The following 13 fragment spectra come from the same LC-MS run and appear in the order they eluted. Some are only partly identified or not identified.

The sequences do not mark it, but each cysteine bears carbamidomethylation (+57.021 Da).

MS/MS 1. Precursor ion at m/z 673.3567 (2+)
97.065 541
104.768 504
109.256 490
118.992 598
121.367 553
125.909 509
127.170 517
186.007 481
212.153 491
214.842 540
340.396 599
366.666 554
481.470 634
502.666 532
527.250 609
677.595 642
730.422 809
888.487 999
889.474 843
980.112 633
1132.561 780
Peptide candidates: {"GGQTLAESSQVLR": "possible, 60%"}
Matched peaks: 889.474 (y8)

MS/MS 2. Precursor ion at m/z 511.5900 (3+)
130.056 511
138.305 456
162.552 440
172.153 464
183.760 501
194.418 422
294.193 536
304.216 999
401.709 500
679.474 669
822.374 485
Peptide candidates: unidentified

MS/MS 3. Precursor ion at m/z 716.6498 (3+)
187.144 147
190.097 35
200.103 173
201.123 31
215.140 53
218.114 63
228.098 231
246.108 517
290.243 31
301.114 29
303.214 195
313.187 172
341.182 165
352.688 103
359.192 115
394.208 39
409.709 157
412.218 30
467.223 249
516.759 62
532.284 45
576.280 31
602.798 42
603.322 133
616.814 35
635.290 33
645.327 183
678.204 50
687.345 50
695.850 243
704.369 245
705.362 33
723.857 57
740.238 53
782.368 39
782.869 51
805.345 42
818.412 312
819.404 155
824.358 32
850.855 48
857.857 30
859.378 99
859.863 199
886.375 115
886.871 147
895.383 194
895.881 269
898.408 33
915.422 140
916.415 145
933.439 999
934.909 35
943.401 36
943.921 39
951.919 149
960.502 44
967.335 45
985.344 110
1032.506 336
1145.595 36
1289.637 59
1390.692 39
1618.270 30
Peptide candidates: no peptide assigned

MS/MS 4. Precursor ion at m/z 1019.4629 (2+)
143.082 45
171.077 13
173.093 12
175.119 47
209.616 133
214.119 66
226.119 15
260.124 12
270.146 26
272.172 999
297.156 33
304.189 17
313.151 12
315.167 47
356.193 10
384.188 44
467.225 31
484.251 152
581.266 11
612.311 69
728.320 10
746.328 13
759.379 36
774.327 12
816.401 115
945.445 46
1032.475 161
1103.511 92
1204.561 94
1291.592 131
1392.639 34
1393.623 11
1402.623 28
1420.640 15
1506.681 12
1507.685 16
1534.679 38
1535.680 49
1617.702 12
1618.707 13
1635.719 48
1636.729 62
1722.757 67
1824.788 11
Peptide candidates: no confident match

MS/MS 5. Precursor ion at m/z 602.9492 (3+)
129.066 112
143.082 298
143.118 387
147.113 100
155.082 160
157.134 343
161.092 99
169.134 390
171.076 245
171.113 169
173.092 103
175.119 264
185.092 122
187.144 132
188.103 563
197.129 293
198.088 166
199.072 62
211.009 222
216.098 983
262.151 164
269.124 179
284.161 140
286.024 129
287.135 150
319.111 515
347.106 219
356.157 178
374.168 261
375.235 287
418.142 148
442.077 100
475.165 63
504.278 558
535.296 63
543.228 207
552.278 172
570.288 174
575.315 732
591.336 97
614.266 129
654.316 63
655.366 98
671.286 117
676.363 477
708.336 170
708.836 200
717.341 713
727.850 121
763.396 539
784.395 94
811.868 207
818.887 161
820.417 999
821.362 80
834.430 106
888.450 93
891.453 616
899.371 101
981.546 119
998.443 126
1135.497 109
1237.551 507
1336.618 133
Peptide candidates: none found

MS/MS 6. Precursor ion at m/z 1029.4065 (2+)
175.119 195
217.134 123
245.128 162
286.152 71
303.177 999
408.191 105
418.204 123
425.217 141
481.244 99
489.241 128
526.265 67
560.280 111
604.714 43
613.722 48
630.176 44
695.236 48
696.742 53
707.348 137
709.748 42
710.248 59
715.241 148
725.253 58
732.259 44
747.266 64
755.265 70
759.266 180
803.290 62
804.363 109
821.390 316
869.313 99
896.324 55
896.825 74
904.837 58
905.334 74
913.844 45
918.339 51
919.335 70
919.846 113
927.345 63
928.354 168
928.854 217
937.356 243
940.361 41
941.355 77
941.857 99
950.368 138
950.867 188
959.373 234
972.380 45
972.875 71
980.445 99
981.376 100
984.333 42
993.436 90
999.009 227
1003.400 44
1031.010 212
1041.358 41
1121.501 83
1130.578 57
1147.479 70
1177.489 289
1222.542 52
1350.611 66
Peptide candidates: unidentified

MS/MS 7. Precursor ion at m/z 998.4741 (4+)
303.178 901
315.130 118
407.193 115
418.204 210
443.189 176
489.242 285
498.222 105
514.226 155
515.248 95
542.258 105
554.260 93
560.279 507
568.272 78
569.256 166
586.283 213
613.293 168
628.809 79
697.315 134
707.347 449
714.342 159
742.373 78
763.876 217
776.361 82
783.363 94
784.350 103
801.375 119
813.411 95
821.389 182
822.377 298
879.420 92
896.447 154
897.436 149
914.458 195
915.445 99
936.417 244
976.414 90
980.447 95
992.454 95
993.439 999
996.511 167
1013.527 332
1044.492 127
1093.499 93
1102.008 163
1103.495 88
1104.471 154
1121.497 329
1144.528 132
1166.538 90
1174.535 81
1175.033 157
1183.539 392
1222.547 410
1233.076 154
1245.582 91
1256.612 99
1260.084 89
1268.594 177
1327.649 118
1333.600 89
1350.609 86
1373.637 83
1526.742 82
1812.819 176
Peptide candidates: none found

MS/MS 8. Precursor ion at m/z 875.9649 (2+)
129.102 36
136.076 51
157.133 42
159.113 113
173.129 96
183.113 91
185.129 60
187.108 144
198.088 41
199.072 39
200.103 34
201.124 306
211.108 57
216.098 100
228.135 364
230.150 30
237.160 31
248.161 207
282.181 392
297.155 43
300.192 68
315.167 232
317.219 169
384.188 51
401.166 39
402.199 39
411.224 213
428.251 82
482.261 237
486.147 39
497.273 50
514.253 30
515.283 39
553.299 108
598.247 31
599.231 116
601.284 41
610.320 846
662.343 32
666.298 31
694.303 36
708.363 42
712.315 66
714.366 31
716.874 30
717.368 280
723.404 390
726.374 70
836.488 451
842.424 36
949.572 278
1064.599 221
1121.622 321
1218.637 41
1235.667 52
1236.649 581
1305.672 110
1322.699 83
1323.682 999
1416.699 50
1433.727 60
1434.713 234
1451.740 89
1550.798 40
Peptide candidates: not identified

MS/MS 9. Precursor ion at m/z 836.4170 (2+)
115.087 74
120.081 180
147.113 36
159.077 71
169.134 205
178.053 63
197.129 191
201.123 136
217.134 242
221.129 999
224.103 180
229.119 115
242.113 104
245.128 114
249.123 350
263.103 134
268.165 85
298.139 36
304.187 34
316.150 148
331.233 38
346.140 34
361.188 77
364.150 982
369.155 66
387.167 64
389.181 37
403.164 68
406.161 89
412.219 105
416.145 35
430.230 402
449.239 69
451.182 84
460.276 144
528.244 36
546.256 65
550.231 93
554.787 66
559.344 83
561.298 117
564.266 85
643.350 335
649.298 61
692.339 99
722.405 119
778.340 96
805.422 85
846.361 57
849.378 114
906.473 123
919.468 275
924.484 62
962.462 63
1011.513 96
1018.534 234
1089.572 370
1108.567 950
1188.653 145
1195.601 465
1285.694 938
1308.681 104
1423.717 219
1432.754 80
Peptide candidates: unknown

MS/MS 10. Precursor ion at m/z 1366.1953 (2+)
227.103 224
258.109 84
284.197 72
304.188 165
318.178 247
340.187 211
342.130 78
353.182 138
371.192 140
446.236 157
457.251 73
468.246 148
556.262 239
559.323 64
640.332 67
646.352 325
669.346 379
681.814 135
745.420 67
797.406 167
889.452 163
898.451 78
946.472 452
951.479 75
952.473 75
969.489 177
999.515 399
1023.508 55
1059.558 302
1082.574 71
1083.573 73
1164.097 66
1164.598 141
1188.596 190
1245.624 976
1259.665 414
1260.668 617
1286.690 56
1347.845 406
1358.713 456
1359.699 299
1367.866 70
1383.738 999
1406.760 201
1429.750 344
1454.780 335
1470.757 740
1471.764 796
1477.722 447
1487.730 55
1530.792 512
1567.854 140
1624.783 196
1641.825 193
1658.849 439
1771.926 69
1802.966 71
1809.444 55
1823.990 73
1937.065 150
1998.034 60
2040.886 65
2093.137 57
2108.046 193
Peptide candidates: none found

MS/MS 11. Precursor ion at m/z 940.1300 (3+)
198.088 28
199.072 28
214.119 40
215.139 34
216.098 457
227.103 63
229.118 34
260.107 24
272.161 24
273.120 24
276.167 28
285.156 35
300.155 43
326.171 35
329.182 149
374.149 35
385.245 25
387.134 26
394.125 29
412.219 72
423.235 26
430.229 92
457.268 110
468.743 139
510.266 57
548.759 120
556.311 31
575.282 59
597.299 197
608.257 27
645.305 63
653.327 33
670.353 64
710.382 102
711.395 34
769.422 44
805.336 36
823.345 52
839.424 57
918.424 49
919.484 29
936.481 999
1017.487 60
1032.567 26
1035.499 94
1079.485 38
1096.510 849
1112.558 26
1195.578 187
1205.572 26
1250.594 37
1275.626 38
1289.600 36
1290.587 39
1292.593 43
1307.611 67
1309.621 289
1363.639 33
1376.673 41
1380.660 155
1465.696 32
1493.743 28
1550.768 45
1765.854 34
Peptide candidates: unassigned

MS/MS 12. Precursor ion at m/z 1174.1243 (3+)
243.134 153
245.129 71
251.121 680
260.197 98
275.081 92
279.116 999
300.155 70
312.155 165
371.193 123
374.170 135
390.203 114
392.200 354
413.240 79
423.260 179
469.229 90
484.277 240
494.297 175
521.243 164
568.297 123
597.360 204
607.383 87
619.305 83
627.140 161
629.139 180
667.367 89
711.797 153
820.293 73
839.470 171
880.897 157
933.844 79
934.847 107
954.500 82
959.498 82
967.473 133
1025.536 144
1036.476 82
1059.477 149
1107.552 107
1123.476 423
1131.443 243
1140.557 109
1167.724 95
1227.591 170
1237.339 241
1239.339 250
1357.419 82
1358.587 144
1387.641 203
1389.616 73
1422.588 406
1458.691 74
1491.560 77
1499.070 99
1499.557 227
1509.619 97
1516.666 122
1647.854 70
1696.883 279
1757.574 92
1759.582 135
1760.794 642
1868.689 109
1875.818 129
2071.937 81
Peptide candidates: unknown

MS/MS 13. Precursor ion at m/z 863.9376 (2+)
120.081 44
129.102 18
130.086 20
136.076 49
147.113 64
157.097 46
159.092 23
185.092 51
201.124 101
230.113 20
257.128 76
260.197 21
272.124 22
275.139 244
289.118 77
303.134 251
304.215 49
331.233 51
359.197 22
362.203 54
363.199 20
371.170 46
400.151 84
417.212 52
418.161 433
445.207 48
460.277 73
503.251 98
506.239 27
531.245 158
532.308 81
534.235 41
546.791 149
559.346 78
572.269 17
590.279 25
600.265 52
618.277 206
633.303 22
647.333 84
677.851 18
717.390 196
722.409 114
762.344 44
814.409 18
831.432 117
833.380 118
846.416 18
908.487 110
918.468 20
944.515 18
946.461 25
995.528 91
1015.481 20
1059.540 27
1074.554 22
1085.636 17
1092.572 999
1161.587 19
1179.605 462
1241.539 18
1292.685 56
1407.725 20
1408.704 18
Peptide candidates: no reliable match

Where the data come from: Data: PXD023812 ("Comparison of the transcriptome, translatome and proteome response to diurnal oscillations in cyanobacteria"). Species of origin: Synechocystis sp. PCC 6803 substr. GT-I. Sample details: strain: PCC 6803 substrain GT-I; material: cells; medium: BG-11; setting: turbidostat photobioreactor, artificial day-night light regime, 7% CO2. The digestion used trypsin. Recorded with HCD fragmentation (instrument: Q Exactive HF).